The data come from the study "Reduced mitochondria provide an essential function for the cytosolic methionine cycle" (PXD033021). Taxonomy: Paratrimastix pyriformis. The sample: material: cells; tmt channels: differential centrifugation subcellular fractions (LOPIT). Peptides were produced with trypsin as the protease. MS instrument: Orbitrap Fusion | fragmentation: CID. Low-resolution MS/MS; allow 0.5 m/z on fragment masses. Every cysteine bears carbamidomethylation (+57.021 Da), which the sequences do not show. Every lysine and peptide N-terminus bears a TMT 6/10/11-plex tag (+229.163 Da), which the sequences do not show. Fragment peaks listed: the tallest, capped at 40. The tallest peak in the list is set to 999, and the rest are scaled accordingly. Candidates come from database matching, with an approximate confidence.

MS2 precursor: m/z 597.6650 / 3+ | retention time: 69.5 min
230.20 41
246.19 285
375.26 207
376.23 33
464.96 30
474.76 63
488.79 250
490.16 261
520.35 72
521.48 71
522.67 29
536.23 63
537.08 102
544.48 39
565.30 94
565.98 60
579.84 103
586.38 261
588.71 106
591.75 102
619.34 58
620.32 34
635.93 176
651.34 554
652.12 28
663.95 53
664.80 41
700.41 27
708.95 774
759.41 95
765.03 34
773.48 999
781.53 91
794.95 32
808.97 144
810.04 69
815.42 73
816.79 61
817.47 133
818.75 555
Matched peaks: 246.19 y2+, 375.26 y3+, 490.16 y4+, 815.42 y7+, 619.34 b4+, 488.79 b5++, 651.34 b8++, 708.95 b9++, 773.48 b10++, 808.97 b11++, 591.75 precursor-H2O+++, 376.23 y3+ isotope
Peptide matches:
1) GAFNKPLDDEAR | 0.99
Modified residues: only the fixed ones | Molecular formula: C73[13C]8H129N19[15N]2O24 | Calculated monoisotopic mass: 1789.9728 Da | Bond coverage: 6 of 11 | Taxon: Paratrimastix pyriformis